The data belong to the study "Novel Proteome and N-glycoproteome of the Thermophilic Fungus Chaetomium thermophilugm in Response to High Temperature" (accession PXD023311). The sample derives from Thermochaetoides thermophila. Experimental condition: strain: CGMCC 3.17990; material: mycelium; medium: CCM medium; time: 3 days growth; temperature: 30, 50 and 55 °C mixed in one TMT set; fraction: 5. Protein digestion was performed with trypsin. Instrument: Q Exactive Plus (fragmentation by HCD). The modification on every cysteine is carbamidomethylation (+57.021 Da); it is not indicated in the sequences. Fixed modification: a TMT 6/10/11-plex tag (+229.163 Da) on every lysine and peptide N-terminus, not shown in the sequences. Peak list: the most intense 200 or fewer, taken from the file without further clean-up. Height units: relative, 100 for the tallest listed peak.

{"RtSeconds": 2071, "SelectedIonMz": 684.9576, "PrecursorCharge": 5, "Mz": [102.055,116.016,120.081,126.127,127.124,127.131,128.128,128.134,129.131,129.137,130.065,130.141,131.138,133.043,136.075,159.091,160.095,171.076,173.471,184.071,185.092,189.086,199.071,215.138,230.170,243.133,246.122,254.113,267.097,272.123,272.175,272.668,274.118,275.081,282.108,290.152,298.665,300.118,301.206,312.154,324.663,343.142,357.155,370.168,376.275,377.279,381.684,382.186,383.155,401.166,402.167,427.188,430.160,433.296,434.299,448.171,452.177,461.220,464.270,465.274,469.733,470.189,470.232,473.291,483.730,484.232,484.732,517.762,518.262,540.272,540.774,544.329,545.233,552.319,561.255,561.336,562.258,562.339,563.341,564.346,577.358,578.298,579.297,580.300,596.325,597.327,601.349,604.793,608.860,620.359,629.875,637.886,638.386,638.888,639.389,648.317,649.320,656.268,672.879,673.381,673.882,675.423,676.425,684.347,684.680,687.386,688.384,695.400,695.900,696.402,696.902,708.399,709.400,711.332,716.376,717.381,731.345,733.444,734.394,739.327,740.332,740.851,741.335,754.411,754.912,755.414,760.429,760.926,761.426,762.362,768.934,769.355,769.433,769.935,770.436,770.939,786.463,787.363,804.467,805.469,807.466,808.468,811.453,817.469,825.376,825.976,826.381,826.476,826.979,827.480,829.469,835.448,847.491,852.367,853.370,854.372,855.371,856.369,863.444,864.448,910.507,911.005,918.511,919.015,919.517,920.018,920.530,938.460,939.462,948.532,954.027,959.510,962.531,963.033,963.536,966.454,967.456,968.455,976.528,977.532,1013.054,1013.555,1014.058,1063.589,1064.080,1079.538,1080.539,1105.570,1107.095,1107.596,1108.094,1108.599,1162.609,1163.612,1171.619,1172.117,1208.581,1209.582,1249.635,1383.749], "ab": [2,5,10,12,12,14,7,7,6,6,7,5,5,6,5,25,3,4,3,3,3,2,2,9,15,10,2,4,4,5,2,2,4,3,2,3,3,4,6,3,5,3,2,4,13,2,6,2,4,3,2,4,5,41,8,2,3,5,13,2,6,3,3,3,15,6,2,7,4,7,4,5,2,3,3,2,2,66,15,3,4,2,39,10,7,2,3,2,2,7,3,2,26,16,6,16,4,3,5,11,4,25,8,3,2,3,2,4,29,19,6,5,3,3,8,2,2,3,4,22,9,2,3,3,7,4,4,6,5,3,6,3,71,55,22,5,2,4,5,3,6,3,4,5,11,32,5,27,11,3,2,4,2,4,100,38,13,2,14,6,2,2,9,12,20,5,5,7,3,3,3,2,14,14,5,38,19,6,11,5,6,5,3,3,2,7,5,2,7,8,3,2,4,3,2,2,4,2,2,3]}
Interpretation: AYDCNIIESTTSWLFDKNEIEGK
Est. probability: 0.99
Alternative assignments: none found
PTMs: only the fixed ones
Precursor error: -0.3 ppm
Share of listed intensity explained: 77%
Bond coverage: 21 of 22
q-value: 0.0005
Species: Chaetomium thermophilum
Observed mass: 3419.752 Da
Residues whose order the peaks leave open: S9-T10
What each peak is: 853.37 -> b5, 769.43 -> y9++, 562.34 -> y3, 769.94 -> y9++ 13C, 433.30 -> y2, 579.30 -> b3, 854.37 -> b5 13C, 966.45 -> b6, 825.98 -> y10++, 695.90 -> y8++, 826.48 -> y10++ 13C, 638.39 -> y7++, 159.09 -> W immonium, 675.42 -> y4, 739.33 -> b4, 770.44 -> y9++ 13C2, 919.52 -> y11++ 13C, 696.40 -> y8++ 13C, 967.46 -> b6 13C, 638.89 -> y7++ 13C, 230.17 -> whole tag, 563.34 -> y3 13C, 127.13 -> reporter ion, 963.03 -> y12++ 13C, 962.53 -> y12++, 855.37 -> b5 13C2, 376.28 -> y1, 464.27 -> b2, 126.13 -> reporter ion, 919.02 -> y11++, 127.12 -> reporter ion, 826.98 -> y10++ 13C2, 825.38 -> a5, 243.13 -> int(IE), 120.08 -> F immonium, 580.30 -> b3 13C, 918.51 -> y6, 740.33 -> b4 13C, 215.14 -> int(IE-CO), 716.38 -> int(DKNE), 1107.60 -> y15++ 13C, 434.30 -> y2 13C, 676.43 -> y4 13C, 128.13 -> reporter ion, 1079.54 -> b7, 938.46 -> a6, 1107.10 -> y15++, 128.13 -> reporter ion, 620.36 -> int(FDK), 129.14 -> reporter ion, 1013.05 -> y13++, 129.13 -> reporter ion, 968.46 -> b6 13C2, 760.93 -> y9-NH3++, 301.21 -> b1, 639.39 -> y7++ 13C2, 133.04 -> C(cam) immonium, 696.90 -> y8++ 13C2, 131.14 -> reporter ion, 544.33 -> y3-H2O, 920.02 -> y11++ 13C2, 804.47 -> y5, 130.14 -> reporter ion, 770.94 -> y9++ 13C3, 136.08 -> Y immonium, 817.47 -> y10-NH3++, 1080.54 -> b7 13C, 963.54 -> y12++ 13C2, 826.38 -> a5 13C, 1013.56 -> y13++ 13C, 761.43 -> y9-NH3++ 13C, 171.08 -> int(ST-H2O), 274.12 -> int(SW), 1208.58 -> b8, 1162.61 -> y16-H2O++, 760.43 -> y9-H2O++, 711.33 -> a4, 1108.09 -> y15++ 13C2, 601.35 -> int(KNE), 687.39 -> y8-NH3++, 1014.06 -> y13++ 13C2, 275.08 -> int(CN), 827.48 -> y10++ 13C3, 939.46 -> a6 13C, 733.44 -> int(LFDK), 954.03 -> y12-NH3++, 473.29 -> int(DK), 629.88 -> y7-NH3++, 741.34 -> b4 13C2, 564.35 -> y3 13C2, 160.10 -> W immonium 13C, 805.47 -> y5 13C, 856.37 -> b5 13C3, 189.09 -> int(ST), 717.38 -> int(DKNE) 13C, 465.27 -> b2 13C, 911.01 -> y11-NH3++ 13C, 272.67 -> y3-H2O++, 1108.60 -> y15++ 13C3, 1209.58 -> b8 13C, 246.12 -> int(SW-CO), 102.06 -> E immonium, 1172.12 -> y16++ 13C, 910.51 -> y11-NH3++, 377.28 -> y1 13C, 1171.62 -> y16++